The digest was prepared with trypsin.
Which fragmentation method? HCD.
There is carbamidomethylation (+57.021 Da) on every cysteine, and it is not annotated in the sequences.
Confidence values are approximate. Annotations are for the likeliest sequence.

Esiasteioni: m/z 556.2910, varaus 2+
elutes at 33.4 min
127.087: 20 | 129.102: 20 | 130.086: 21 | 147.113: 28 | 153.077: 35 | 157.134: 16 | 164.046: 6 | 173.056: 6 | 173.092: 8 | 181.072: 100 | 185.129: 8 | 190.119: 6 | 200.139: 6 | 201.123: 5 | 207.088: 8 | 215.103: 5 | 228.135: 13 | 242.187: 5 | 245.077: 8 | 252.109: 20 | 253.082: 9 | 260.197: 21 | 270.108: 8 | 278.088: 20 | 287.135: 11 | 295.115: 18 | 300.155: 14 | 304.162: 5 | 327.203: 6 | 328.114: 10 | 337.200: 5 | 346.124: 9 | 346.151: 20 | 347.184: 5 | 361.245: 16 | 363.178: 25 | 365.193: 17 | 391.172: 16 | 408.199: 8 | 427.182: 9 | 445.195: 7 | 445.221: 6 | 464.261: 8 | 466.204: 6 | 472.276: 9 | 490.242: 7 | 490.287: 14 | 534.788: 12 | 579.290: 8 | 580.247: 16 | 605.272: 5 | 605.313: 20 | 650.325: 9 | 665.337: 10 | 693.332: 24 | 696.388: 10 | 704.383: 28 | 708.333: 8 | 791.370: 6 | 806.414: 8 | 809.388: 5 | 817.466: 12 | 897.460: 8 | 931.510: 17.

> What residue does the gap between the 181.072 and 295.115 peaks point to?
The spacing comes out at 114.043. That corresponds to asparagine (N), residue mass 114.043.

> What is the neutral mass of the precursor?
Result 1110.567 Da; calc: (m/z − 1.00728) × 2.

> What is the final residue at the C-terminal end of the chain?
Lysine (K).

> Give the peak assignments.
  129.102 y1-H2O
  130.086 y1-NH3
  147.113 y1
  153.077 a1
  181.072 b1
  200.139 int. NI-CO
  215.103 int. VD
  228.135 int. NI
  242.187 y2-H2O
  245.077 int. DE
  260.197 y2
  278.088 b2-NH3
  295.115 b2
  327.203 int. NIV
  328.114 int. DET-H2O
  346.124 int. DET
  361.245 y3
  391.172 b3-NH3
  408.199 b3
  445.195 int. VDET
  472.276 y4-H2O
  490.242 b4-NH3
  490.287 y4
  605.272 b5-NH3
  605.313 y5
  704.383 y6
  817.466 y7
  931.510 y8

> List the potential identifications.
  (+43.01)-HNIVDETLK (high, 99%)

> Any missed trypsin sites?
Count: 0.

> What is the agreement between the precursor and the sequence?
m/z calculated: 556.2907. Resulting error: +0.5 ppm.